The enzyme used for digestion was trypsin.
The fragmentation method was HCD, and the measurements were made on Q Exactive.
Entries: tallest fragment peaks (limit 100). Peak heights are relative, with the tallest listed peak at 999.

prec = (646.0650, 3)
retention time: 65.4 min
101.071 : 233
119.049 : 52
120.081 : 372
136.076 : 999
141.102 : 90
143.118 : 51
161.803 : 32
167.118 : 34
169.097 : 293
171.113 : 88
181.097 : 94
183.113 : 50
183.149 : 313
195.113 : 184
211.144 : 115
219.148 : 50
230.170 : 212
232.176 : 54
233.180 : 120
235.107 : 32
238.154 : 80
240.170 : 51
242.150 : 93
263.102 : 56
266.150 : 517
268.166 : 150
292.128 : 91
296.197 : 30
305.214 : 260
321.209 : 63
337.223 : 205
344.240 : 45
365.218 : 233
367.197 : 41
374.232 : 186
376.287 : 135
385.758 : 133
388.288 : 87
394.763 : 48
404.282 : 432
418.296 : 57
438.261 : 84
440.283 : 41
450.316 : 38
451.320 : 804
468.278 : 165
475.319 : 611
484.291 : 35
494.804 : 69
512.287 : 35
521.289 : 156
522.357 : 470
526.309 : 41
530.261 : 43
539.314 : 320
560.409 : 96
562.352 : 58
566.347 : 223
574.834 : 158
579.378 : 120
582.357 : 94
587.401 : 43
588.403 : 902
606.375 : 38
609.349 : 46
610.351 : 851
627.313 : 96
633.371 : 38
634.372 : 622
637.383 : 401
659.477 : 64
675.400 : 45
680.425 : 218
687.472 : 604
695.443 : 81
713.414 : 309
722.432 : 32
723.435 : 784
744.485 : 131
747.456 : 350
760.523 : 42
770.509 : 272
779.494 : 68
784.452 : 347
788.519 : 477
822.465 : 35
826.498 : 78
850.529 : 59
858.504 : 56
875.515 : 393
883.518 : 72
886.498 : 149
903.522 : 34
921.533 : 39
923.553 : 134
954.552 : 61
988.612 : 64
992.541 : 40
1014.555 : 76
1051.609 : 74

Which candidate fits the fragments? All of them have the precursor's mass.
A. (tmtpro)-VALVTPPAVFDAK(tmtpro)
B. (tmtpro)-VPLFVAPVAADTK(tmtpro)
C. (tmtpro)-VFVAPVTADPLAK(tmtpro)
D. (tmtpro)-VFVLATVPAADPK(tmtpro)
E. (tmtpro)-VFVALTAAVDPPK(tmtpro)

A

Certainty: confident, 99%
Peak annotations: 451.320 y1 | 522.357 y2 | 637.383 y3 | 784.452 y4 | 883.518 y5 | 954.552 y6 | 1051.609 y7 | 526.309 y7^2 | 574.834 y8^2 | 404.282 b1 | 475.319 b2 | 588.403 b3 | 687.472 b4 | 788.519 b5 | 722.432 y11-18^2 | 770.509 b5-18 | 376.287 a1 | 560.409 a3 | 659.477 a4 | 760.523 a5 | 266.150 int(PPA) | 268.166 int(PAV) | 365.218 int(PPAV) | 367.197 int(TPPA) | 512.287 int(PPAVF) | 530.261 int(PAVFD) | 627.313 int(PPAVFD) | 120.081 Imm-F | 305.214 tag ion